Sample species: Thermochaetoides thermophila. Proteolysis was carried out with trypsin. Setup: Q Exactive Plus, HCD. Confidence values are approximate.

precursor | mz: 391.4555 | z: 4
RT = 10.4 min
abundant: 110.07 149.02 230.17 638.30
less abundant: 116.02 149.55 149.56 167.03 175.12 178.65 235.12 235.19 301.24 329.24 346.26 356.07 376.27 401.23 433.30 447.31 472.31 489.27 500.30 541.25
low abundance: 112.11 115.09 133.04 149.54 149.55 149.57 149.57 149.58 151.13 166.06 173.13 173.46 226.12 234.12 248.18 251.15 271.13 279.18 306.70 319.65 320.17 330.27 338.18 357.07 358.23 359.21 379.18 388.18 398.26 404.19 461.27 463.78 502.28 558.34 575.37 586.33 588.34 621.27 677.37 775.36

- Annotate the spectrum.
  175.12 → y1 +R
404.19 → y3 +ND
541.25 → y4 +H
271.13 → y4(2+)
638.30 → y5 +P
319.65 → y5(2+)
775.36 → y6 +H
388.18 → y6(2+)
329.24 → b1 +(tmt)-V
489.27 → b2 +C(cam)
588.34 → b3 +V
621.27 → y5-NH3
379.18 → y6-H2O(2+)
301.24 → a1
461.27 → a2
320.17 → int SLH-H2O
338.18 → int SLH
110.07 → Imm-H
133.04 → Imm-C(cam)
230.17 → cleaved tag

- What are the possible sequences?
  (tmt)-VC(cam)VSLHPHNDR - high

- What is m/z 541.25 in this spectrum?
  mz=541.25; ion=y4; description=the last 4 residues (HNDR), charge 1+

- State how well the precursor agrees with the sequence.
  Using the theoretical m/z of 391.4569, one obtains an error of -3.7 ppm.